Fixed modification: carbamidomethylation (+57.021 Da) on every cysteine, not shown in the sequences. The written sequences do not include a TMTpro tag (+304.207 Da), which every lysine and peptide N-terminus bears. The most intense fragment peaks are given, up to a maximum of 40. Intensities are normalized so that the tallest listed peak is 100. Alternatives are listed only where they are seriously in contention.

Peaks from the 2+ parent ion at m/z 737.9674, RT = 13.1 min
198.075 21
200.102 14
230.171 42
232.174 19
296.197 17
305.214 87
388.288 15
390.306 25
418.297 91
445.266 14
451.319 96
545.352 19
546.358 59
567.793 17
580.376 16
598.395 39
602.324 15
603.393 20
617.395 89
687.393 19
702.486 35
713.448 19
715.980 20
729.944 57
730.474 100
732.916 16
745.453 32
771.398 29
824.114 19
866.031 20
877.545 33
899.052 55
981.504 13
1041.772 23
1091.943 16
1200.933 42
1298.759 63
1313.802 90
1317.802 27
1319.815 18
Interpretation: LQALFFK
Estimated confidence: very high
Modified residues: only the fixed ones | Precursor mass error: -0.1 ppm | Explained intensity: 50% | Bond coverage: 6 of 6 | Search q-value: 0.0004 | Organism: Homo sapiens | Residues the ladder does not order: none
Identified fragments: 200.102 = internal QA | 305.214 = cleaved tag | 390.306 = a1 | 418.297 = b1 | 451.319 = y1 | 546.358 = b2 | 580.376 = y2-H2O | 598.395 = y2 | 617.395 = b3 | 702.486 = a4 | 713.448 = b4-NH3 | 730.474 = b4 | 745.453 = y3 | 877.545 = b5

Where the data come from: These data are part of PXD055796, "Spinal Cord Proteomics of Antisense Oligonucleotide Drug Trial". The sample is from Homo sapiens. Recorded for this sample: run type: fraction series; material: spinal cord tissue; extract: high-pH reversed-phase peptide fraction; fraction: 58. Digestion enzyme: trypsin. Instrument = Orbitrap Astral; fragmentation = HCD.